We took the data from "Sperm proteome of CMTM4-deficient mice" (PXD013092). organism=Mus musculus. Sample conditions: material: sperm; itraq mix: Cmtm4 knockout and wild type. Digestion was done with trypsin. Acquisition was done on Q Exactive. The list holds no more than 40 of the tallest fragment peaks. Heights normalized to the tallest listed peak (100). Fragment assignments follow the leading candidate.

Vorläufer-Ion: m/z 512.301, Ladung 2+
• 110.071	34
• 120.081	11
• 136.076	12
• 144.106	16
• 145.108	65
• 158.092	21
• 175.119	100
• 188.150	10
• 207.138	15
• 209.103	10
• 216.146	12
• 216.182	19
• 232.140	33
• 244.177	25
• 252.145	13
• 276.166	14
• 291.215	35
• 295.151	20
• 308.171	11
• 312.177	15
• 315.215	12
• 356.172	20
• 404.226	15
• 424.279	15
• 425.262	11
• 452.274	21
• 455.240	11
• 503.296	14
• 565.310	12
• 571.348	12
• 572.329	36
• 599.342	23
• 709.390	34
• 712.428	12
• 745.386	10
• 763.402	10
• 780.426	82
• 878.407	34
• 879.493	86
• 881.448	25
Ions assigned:
y1 +R 175.12
y2 +H 312.18
y3 +I 425.26
y4 +F 572.33
y5 +H 709.39
y6 +A 780.43
b1 +(itraq4)-V 244.18
b2 +A 315.22
b3 +H 452.27
b4 +F 599.34
b5 +I 712.43
y1-NH3 158.09
y2-NH3 295.15
y6-NH3 763.40
a1 216.18
a3 424.28
a4 571.35
parent-H2O++ 503.30
int(AH) 209.10
int(AHF) 356.17
Imm-H 110.07
Imm-F 120.08
whole tag 145.11
Leading candidate: (itraq4)-VAHFIHR
Chance of being right: 99%
Modified residues: an iTRAQ 4-plex tag on the N-terminus; Calculated mass: 1022.5896 Da; Explained intensity: 63%; Cleavages seen: 6 of 6; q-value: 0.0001; From protein: Serine hydroxymethyltransferase, cytosolic (Shmt1, P50431); Neutral mass: 1022.587 Da